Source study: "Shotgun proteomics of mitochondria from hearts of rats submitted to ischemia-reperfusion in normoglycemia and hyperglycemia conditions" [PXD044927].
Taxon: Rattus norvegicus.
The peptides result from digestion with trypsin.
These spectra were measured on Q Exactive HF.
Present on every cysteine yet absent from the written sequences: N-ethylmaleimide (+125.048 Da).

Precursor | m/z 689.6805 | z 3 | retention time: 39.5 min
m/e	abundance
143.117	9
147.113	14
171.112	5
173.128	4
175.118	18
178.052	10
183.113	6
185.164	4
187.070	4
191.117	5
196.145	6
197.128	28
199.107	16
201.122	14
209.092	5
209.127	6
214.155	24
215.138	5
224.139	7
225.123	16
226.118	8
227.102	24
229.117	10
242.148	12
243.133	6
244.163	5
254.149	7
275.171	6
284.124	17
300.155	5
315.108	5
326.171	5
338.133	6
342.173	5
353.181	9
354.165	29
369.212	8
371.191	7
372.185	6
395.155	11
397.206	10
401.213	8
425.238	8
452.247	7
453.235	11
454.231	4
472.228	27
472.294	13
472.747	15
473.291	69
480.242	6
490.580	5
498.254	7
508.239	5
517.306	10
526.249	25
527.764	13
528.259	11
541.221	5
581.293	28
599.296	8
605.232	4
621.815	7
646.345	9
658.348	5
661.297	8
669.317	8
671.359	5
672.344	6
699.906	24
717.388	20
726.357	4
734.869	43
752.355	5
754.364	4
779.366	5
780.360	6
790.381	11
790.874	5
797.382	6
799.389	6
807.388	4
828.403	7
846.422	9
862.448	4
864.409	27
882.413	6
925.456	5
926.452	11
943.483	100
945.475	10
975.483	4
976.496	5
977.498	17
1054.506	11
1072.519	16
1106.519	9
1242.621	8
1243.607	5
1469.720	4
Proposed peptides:
1) QLEVEPEGLEPEAENKQK: near certain
PTMs: none
Chemical formula: C88H143N23O34
Mass error: +1.4 ppm
Cleavages seen: 14 of 17
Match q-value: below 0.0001
Measured neutral mass: 2066.020 Da
Order not fixed by the main ion series: Q1-L2, P6-E7, N15-K16
What each peak is: int. GL-CO (143.117) | y1 (147.113) | int. GL (171.112) | int. EG (187.070) | int. EP-CO (199.107) | int. EV-CO (201.122) | int. EP-H2O (209.092) | a2 (214.155) | int. LE-CO (215.138) | b2-H2O (224.139) | b2-NH3 (225.123) | int. EP (227.102) | int. EV (229.117) | b2 (242.148) | int. LE (243.133) | y2 (275.171) | int. PEG (284.124) | int. EGL (300.155) | int. VEP (326.171) | b3-H2O (353.181) | b3-NH3 (354.165) | b3 (371.191) | int. ENK (372.185) | int. PEGL (397.206) | b4-H2O (452.247) | b4-NH3 (453.235) | y4 (517.306) | int. PEGLE (526.249) | y9-H2O²⁺ (527.764) | y9-NH3²⁺ (528.259) | int. PEAEN (541.221) | b5-H2O (581.293) | b5 (599.296) | y11²⁺ (621.815) | y5 (646.345) | int. PEAENK (669.317) | y6 (717.388) | y13-NH3²⁺ (726.357) | y13²⁺ (734.869) | y14-H2O²⁺ (790.381) | y14-NH3²⁺ (790.874) | y14²⁺ (799.389) | b7-H2O (807.388) | y7-H2O (828.403) | y7 (846.422) | b8-H2O (864.409) | b8 (882.413) | y8-H2O (925.456) | y8-NH3 (926.452) | y8 (943.483) | b9-H2O (977.498) | y9-H2O (1054.506) | y9 (1072.519) | b10-H2O (1106.519) | y11 (1242.621)